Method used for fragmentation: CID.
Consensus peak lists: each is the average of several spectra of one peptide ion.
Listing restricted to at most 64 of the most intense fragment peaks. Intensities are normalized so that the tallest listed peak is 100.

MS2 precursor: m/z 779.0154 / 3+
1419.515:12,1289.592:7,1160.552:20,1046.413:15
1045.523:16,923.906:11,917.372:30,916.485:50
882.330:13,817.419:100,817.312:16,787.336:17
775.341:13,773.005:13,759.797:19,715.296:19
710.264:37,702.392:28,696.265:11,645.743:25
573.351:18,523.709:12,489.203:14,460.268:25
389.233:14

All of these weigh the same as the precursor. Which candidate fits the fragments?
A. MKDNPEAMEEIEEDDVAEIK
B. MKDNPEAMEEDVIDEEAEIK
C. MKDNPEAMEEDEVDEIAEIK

C, sequence MKDNPEAMEEDEVDEIAEIK. Counting the matched b and y ions gives 11 for A, 13 for B and 21 for C.

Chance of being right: 99%
Explained peaks: {"389.233": "y3", "460.268": "y4", "573.351": "y5", "702.392": "y6", "817.419": "y7", "916.485": "y8", "1045.523": "y9", "1160.552": "y10", "1289.592": "y11", "775.341": "y13++", "923.906": "y16++", "489.203": "b4", "715.296": "b6", "917.372": "b8", "1046.413": "b9", "523.709": "b9++", "645.743": "b11++", "1419.515": "b12", "710.264": "b12++", "759.797": "b13++", "817.312": "b14++", "773.005": "parent-H2O+++"}